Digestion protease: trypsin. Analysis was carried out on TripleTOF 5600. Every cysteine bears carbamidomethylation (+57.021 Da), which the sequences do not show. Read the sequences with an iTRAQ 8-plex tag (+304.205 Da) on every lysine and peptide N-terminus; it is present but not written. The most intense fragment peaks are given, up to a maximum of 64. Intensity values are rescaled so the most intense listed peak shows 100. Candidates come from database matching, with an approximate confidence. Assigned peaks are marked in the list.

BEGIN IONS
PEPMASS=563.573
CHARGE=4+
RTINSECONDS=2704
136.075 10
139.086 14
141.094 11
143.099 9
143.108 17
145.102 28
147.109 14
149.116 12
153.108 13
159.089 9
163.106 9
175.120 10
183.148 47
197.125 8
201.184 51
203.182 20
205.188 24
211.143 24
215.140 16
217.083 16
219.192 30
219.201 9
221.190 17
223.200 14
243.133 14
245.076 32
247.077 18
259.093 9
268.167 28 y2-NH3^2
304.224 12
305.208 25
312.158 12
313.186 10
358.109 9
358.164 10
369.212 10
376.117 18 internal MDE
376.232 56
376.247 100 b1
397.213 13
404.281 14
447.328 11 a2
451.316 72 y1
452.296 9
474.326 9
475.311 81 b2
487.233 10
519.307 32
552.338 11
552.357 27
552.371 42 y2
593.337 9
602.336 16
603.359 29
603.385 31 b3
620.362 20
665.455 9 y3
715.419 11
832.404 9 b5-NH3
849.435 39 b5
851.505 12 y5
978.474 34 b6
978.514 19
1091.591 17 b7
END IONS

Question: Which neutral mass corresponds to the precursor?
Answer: 2250.263 Da; that is (m/z − 1.00728) times 4.

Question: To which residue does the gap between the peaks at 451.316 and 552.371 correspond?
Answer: Peak-to-peak difference 101.055; matches threonine (T), residue mass 101.048.

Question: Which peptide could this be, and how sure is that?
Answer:
#1 AVQMDELVPLGELTK (99%)

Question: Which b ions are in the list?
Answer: b1, b2, b3, b5, b6 and b7.

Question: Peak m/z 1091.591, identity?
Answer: Peak at m/z 1091.591, assigned b7: the first 7 residues (AVQMDEL), charge 1+.

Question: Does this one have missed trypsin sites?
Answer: No missed cleavages.

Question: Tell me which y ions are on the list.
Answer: y1, y2, y3 and y5.